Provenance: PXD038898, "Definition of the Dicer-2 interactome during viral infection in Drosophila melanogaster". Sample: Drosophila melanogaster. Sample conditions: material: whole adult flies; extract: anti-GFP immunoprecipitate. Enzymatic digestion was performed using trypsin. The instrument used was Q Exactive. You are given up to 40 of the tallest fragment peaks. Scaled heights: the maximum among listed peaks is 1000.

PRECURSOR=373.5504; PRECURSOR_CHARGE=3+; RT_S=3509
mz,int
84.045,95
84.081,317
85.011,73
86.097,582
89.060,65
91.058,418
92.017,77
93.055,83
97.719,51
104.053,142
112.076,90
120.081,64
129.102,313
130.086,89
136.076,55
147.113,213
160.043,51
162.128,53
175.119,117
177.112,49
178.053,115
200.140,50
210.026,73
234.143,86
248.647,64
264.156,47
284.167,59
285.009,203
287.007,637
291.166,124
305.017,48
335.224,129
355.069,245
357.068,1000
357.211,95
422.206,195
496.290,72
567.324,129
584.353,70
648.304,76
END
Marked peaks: y1 = 147.11, y2 = 234.14, y3 = 291.17, y4 = 422.21, b5 = 584.35, y1-H2O = 129.10, y1-NH3 = 130.09, b4-NH3 = 496.29, b4-NH3^2+ = 248.65, b5-NH3 = 567.32, b5-NH3^2+ = 284.17, imm(E-H2O) = 84.05, imm(K-NH3) = 84.08, imm(L/I) = 86.10, imm(M) = 104.05
Candidates:
* KRVEAIMGSK | confident, 99%
Theoretical neutral mass: 1117.6278 Da
Error: +1.4 ppm
Intensity explained: 39%
Bonds covered: 5 of 9
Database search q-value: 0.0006
Order taken from the database: K1-A5